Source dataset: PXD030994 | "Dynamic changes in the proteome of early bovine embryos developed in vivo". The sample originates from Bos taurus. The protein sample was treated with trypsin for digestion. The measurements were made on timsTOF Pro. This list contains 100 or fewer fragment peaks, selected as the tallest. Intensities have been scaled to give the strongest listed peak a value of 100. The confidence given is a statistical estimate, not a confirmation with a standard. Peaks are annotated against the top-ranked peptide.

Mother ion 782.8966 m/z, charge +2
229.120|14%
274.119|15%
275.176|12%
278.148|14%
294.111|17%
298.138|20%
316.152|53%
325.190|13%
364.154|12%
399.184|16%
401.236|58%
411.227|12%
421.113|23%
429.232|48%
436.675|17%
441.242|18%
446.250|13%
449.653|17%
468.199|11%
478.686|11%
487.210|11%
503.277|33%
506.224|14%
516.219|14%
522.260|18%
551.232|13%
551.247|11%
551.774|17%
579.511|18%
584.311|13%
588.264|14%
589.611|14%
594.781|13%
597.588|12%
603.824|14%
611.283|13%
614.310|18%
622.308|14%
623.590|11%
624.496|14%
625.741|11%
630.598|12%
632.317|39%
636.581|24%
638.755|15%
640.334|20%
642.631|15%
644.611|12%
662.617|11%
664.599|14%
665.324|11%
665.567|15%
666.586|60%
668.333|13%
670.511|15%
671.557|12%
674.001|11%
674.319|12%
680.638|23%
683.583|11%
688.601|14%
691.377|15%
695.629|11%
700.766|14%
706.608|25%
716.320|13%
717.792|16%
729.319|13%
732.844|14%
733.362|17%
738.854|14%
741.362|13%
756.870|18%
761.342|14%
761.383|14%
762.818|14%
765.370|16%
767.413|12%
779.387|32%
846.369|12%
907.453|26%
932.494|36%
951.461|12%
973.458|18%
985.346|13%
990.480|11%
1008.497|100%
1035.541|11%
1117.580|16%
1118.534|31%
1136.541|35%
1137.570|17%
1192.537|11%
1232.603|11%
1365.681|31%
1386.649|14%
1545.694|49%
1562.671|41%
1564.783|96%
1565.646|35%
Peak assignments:
  275.176 y2
  298.138 b3-H2O
  316.152 b3
  401.236 a4
  411.227 b4-H2O
  429.232 b4
  503.277 y4
  506.224 internal TQFE
  614.310 y5-H2O
  632.317 y5
  640.334 b6-H2O
  674.319 y11-NH3(2+)
  733.362 y12(2+)
  761.383 y6-H2O
  779.387 y6
  907.453 y7
  990.480 y8-H2O
  1008.497 y8
  1118.534 y9-H2O
  1136.541 y9
  1232.603 y10-NH3
  1564.783 parent
Top candidate: VTDLQTQFEDLQK
P(correct): 99%
Lower-ranked matches: n/a
Calculated mass: 1563.7781 Da
Precursor mass error: +0.4 ppm
Bond coverage: 9 of 12